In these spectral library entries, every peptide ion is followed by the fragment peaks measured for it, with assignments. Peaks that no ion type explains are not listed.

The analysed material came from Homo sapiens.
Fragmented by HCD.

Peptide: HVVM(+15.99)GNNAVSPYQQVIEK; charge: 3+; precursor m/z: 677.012
110.071	13	H immonium
129.102	5	y1-H2O
130.086	7	y1-NH3
136.075	8	Y immonium
147.113	11	y1
187.108	6	internal VS
209.139	11	a2
233.129	14	internal PY-CO
237.135	10	b2
258.145	10	y2-H2O
261.122	8	internal PY
336.206	8	b3
389.185	13	internal PYQ
420.193	30	b8++
488.308	12	y4
502.780	14	y8++
744.422	28	y6
768.345	46	b7
839.384	93	b8
907.487	28	y7
938.448	42	b9
1004.539	87	y8
1091.570	100	y9
Estimated confidence: 0.99

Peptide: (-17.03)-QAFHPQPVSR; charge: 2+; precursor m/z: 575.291
110.071	29	H immonium
120.081	3	F immonium
158.092	1	y1-NH3
175.119	6	y1
226.118	3	internal PQ
235.118	2	internal HP
245.124	2	y2-NH3
257.139	5	internal FH-CO
262.150	2	y2
285.134	2	internal FH
342.196	3	y6++
401.719	3	y7-H2O++
410.724	8	y7++
439.208	40	a4
458.271	19	y4
467.203	31	b4
484.261	1	y8++
564.257	1	b5
566.286	2	precursor-H2O++
569.306	1	y5-NH3
586.328	5	y5
664.320	2	a6
666.361	3	y6-NH3
683.381	100	y6
692.313	7	b6
820.440	3	y7
888.441	1	b8
Estimated confidence: 0.99

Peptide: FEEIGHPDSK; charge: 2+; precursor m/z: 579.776
102.055	7	E immonium
110.071	20	H immonium
120.081	100	F immonium
129.102	28	y1-H2O
130.086	6	y1-NH3
147.113	14	y1
167.092	8	internal GH-CO
195.088	5	internal GH
213.086	5	internal PD
216.134	5	y2-H2O
234.145	42	y2
249.123	65	a2
259.092	7	internal EE
277.118	41	b2
300.119	4	internal PDS
308.171	6	internal IGH
349.171	6	y3
406.160	16	b3
428.213	9	y4-H2O
437.214	9	internal EIGH
446.224	71	y4
565.273	5	y5-H2O
566.256	5	y5-NH3
583.283	5	y5
640.305	26	y6
685.329	6	a6
713.324	4	b6
753.390	18	y7
864.423	11	y8-H2O
882.432	23	y8
993.464	4	y9-H2O
1011.474	12	y9
Estimated confidence: 0.99

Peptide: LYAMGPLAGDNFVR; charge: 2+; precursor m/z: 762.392
120.082	3	F immonium
127.087	5	internal GP-CO
136.076	34	Y immonium
155.082	5	internal GP
175.120	8	y1
183.150	4	internal PL-CO
211.146	4	internal PL
244.093	4	internal AGD
249.160	45	a2
277.155	60	b2
348.192	51	b3
494.764	24	y9++
535.300	9	y4
707.347	49	y6
778.383	47	y7
988.516	68	y9
1045.544	100	y10
1176.579	41	y11
1247.623	39	y12
Estimated confidence: 0.99